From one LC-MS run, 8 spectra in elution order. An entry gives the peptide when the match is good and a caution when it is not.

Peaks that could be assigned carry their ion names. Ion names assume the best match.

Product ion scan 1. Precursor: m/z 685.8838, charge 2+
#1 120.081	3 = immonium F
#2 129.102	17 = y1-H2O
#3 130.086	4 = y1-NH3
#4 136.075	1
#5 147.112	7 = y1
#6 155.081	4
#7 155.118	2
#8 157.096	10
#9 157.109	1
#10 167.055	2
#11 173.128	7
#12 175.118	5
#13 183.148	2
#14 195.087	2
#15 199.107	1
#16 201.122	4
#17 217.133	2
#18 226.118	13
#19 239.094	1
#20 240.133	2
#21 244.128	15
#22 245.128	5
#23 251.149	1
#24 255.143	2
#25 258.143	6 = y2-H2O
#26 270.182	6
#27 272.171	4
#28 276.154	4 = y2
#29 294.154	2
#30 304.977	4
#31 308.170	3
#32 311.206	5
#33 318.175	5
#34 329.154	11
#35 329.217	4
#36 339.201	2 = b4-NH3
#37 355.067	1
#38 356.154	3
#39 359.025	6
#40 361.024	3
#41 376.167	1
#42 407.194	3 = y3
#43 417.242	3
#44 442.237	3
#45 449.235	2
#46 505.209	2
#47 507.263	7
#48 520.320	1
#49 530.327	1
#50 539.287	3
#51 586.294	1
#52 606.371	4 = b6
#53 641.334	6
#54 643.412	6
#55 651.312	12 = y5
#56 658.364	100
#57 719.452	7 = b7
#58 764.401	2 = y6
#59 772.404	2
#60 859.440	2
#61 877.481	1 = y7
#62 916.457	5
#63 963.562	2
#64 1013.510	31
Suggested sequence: KAVGHLIPFMEK picked at isotope +1 (confidence 90%)

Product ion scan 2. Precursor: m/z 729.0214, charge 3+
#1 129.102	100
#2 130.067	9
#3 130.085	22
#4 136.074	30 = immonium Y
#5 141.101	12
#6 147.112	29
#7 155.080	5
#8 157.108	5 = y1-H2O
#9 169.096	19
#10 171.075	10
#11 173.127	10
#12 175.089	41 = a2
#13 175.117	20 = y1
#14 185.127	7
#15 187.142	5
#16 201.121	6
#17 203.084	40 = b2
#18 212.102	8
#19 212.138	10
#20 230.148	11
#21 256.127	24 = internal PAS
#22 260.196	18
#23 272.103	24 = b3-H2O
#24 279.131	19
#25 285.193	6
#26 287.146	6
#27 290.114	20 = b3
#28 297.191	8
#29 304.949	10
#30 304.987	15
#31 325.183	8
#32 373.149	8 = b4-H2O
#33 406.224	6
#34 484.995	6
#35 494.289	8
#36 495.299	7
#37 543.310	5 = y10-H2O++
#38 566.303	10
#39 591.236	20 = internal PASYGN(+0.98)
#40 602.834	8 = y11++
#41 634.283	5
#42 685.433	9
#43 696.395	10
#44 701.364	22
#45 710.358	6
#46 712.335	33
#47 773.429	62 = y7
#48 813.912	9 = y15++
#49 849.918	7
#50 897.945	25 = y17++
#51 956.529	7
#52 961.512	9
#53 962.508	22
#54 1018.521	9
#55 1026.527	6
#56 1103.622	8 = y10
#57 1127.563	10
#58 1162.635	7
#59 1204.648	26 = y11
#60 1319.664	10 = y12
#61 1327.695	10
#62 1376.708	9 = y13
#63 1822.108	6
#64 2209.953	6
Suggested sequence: MASTPASYGN(+0.98)TTTKPMGLLSR (confidence 90%)

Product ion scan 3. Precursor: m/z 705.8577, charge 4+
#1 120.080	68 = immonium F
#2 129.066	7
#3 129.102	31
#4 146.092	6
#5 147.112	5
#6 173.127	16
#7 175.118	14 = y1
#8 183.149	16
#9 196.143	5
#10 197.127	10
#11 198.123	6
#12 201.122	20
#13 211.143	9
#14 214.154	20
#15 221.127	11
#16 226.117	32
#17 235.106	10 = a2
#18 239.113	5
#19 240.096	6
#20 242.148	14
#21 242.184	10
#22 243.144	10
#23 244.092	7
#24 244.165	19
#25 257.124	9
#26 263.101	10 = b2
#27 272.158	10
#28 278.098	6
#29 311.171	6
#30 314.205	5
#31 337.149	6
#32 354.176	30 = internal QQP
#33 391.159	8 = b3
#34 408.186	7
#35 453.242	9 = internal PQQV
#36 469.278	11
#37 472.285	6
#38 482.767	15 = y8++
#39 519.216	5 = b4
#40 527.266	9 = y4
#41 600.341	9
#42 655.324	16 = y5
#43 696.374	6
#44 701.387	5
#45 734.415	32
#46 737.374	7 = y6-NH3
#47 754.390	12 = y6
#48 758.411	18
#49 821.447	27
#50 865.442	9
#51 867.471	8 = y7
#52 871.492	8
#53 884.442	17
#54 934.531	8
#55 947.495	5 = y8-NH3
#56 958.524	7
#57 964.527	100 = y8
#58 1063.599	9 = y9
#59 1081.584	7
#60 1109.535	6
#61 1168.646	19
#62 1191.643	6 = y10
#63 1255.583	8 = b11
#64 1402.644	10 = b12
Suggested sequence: FDQQPMRPSPAFPQQVPLVQQSHR picked at isotope +2 (confidence 99%)

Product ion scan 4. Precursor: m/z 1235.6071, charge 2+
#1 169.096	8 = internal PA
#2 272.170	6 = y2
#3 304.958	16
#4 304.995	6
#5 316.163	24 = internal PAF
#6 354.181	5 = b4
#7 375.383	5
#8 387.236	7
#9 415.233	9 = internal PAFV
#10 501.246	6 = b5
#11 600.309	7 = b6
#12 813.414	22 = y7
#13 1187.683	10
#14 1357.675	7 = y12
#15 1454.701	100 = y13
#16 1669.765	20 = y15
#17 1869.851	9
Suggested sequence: GQPAFVSLSQPPC(+57.02)SSLPSTQQPR picked at isotope +1 (confidence 90%)

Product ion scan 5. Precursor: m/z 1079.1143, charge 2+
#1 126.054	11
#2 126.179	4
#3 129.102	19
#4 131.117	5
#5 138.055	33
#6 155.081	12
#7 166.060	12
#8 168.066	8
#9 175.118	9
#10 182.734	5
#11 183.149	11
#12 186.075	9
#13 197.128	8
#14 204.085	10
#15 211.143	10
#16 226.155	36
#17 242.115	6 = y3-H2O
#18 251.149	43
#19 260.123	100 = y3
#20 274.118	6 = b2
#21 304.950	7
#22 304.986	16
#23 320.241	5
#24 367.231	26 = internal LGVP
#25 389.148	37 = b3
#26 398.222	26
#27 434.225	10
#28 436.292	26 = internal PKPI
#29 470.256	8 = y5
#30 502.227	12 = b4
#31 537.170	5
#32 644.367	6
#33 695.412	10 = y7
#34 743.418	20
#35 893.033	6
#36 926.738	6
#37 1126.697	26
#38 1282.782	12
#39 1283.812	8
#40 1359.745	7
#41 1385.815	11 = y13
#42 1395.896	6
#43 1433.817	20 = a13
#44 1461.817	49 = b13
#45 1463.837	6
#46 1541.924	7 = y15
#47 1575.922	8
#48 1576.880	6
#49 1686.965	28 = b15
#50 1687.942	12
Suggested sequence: LC(+57.02)DLLGVPRPQLVPKPIPGS picked at isotope +1 (confidence 90%)

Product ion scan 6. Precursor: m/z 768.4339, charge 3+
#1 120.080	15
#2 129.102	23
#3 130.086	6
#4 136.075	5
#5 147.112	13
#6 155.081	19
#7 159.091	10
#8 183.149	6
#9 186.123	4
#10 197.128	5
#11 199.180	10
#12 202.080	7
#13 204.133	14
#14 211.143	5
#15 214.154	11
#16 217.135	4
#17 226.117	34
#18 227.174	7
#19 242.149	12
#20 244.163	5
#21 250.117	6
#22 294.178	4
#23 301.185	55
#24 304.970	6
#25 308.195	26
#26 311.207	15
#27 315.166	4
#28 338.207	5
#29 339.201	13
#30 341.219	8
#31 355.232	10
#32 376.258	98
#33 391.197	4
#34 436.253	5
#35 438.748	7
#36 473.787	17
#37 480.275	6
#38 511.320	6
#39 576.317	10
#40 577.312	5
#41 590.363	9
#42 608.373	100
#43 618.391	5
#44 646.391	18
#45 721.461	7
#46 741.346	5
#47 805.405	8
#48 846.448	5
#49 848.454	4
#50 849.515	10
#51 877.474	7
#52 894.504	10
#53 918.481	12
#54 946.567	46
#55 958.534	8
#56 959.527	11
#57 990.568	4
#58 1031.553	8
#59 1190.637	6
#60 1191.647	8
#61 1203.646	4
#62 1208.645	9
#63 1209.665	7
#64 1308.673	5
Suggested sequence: unidentified

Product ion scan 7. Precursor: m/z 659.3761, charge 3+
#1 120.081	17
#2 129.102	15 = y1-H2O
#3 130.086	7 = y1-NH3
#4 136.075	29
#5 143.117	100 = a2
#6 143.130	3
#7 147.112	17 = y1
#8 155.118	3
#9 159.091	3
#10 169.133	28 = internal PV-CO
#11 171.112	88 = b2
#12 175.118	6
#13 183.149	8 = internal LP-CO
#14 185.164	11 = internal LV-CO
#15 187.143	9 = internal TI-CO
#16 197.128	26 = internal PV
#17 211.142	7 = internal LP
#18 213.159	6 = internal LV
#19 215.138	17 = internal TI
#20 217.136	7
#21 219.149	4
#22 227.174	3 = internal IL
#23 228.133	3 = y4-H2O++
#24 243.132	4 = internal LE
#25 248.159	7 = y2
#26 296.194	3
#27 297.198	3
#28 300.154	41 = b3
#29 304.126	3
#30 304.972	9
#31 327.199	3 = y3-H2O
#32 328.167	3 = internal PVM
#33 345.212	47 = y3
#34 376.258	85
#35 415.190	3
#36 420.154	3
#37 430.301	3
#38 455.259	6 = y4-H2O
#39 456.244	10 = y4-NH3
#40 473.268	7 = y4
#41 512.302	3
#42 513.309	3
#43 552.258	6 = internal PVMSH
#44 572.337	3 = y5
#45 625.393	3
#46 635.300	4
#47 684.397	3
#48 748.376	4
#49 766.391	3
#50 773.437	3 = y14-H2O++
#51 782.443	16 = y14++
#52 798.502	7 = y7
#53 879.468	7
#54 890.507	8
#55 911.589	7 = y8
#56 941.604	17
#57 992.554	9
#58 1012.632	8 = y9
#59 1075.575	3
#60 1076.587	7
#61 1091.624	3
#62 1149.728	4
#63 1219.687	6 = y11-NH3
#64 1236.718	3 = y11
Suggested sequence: GLELPVMSHTILLVQPTK (confidence 99%)

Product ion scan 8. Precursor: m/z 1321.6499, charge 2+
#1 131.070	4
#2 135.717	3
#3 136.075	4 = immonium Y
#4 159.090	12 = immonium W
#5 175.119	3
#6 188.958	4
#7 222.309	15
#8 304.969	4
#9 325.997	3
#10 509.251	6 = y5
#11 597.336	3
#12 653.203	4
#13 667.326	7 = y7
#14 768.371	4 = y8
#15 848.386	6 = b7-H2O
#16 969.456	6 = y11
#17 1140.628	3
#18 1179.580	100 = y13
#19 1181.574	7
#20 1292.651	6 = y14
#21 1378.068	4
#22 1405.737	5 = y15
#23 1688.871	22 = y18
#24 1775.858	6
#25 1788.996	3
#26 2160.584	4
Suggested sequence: YSWTSQLSPADLIPLGGSTSASSSTK picked at isotope +1 (confidence 90%)

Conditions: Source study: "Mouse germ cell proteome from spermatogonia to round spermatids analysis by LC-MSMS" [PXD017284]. Sample organism: Mus musculus. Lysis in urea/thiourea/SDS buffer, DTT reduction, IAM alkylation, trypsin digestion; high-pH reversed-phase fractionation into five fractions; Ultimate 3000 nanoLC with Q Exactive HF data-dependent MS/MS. Enzyme: trypsin. Fragmentation: HCD; instrument: Q Exactive HF.